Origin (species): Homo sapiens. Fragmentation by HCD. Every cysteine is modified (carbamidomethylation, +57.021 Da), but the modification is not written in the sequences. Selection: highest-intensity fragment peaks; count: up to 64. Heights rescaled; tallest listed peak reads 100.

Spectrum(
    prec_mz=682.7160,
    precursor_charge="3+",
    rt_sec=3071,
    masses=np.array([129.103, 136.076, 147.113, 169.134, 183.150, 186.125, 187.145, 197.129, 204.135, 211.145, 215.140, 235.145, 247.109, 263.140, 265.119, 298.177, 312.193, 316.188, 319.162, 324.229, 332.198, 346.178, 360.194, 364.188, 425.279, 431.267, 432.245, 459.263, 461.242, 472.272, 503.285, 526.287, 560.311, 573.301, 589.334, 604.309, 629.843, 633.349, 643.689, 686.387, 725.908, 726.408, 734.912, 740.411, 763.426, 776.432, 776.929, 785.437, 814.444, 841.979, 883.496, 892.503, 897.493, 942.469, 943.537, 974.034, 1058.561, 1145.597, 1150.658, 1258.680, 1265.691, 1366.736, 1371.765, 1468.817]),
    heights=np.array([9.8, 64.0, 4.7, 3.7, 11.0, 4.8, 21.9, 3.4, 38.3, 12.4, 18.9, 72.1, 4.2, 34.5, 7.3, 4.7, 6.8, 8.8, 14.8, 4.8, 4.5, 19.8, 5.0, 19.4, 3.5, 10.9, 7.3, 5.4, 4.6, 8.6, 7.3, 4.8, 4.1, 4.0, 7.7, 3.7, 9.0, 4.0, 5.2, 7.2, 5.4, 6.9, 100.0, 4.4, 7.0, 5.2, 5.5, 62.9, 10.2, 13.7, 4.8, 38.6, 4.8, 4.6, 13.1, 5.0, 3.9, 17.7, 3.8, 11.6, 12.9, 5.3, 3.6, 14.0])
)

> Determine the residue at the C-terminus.
Alanine, i.e. A.

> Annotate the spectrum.
943.537	y8
472.272	y8^2
1058.561	y9
1145.597	y10
573.301	y10^2
1258.680	y11
629.843	y11^2
1371.765	y12
686.387	y12^2
1468.817	y13
734.912	y13^2
785.437	y14^2
841.979	y15^2
892.503	y16^2
974.034	y17^2
263.140	b2
364.188	b3
725.908	y13-H2O^2
776.432	y14-H2O^2
776.929	y14-NH3^2
883.496	y16-H2O^2
346.178	b3-H2O
459.263	b4-H2O
560.311	b5-H2O
235.145	a2
183.150	int PL-CO
187.145	int TI-CO
197.129	int TI-H2O
211.145	int PL
215.140	int TI
247.109	int YT-H2O
265.119	int YT
298.177	int TIT-H2O
312.193	int ITP
316.188	int TIT
324.229	int PLL
526.287	int PLLSD
136.076	immonium Y
726.408	y13-H2O^2 isotope

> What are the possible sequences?
VYTITPLLSDNREKRGLA
Conf.: 90%
Could also be: none close

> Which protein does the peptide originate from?
Beta-arrestin-2 (ARRB2, P32121), residues 272 to 289.

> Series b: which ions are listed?
b2 and b3.